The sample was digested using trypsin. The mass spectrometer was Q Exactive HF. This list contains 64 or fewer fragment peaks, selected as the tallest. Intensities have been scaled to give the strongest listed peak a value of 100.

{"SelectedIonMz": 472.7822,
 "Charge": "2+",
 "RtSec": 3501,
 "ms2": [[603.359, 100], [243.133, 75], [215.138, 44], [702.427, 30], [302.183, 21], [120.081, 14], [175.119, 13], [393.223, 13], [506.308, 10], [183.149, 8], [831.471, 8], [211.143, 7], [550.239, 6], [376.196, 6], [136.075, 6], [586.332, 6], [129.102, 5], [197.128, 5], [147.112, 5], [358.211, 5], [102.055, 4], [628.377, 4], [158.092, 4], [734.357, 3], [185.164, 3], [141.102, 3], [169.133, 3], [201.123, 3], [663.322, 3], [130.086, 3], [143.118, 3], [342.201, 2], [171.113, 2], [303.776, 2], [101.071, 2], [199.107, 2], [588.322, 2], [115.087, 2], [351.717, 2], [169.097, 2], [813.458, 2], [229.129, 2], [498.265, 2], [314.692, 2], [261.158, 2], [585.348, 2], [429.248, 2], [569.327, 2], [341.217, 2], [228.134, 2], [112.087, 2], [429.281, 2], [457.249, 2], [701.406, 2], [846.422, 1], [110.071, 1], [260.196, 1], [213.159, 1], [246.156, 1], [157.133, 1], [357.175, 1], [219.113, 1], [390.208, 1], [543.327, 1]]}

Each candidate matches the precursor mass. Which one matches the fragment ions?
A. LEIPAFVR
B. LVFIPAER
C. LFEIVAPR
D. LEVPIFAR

Pick D, LEVPIFAR. Count of matched b and y ions: 5 for A, 3 for B, 4 for C and 11 for D.

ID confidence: firm
Peak labels: 175.12 -> y1, 246.16 -> y2, 393.22 -> y3, 506.31 -> y4, 603.36 -> y5, 302.18 -> y5 2+, 702.43 -> y6, 351.72 -> y6 2+, 831.47 -> y7, 243.13 -> b2, 342.20 -> b3, 158.09 -> y1-NH3, 229.13 -> y2-NH3, 376.20 -> y3-NH3, 586.33 -> y5-NH3, 813.46 -> y7-H2O, 215.14 -> a2, 169.13 -> int(VP-CO), 183.15 -> int(PI-CO), 197.13 -> int(VP), 211.14 -> int(PI), 219.11 -> int(FA), 261.16 -> int(IF), 358.21 -> int(PIF), 429.25 -> int(PIFA), 102.06 -> immonium E, 112.09 -> immonium R-NH3, 120.08 -> immonium F